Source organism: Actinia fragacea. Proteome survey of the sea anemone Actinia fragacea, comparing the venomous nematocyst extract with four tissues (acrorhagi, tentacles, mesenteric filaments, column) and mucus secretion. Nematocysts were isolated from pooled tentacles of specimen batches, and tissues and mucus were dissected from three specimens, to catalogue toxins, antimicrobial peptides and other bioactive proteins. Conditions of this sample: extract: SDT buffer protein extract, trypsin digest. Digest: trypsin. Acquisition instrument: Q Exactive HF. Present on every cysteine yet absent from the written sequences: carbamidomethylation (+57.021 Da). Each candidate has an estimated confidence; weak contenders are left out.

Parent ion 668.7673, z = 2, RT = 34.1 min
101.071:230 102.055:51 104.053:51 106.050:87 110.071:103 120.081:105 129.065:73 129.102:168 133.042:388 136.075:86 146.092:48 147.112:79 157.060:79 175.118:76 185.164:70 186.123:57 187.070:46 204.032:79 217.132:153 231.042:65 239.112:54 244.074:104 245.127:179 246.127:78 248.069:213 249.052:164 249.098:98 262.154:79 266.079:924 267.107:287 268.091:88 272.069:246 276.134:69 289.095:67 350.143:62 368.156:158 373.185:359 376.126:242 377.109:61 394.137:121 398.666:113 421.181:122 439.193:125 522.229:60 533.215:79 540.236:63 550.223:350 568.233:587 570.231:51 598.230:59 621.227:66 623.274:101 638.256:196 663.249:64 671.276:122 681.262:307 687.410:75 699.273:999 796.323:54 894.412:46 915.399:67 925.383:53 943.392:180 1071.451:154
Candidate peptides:
1. EHTAEMPFQCS: 99%
Precursor mass error: -1.7 ppm
Share of listed intensity explained: 78%
Bond coverage: 9 of 10
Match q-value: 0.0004
From protein: ZP domain-containing protein-like (LOC116301744, A0A6P8IIX3)
Neutral mass: 1335.520 Da
Order not fixed by the main ion series: E1-H2
Peak annotations: {"106.05": "y1+", "266.08": "y2+", "394.14": "y3+", "638.26": "y5+", "267.11": "b2+", "368.16": "b3+", "439.19": "b4+", "568.23": "b5+", "699.27": "b6+", "350.14": "b6++", "796.32": "b7+", "398.67": "b7++", "943.39": "b8+", "1071.45": "b9+", "248.07": "y2-H2O+", "376.13": "y3-H2O+", "377.11": "y3-NH3+", "621.23": "y5-NH3+", "249.10": "b2-H2O+", "421.18": "b4-H2O+", "550.22": "b5-H2O+", "681.26": "b6-H2O+", "925.38": "b8-H2O+", "102.06": "a1+", "239.11": "a2+", "540.24": "a5+", "671.28": "a6+", "915.40": "a8+", "217.13": "int PF-CO", "245.13": "int PF", "276.13": "int FQ", "289.10": "int QC", "373.19": "int PFQ", "533.22": "int PFQC", "101.07": "imm Q", "104.05": "imm M", "110.07": "imm H", "120.08": "imm F", "133.04": "imm C(cam)"}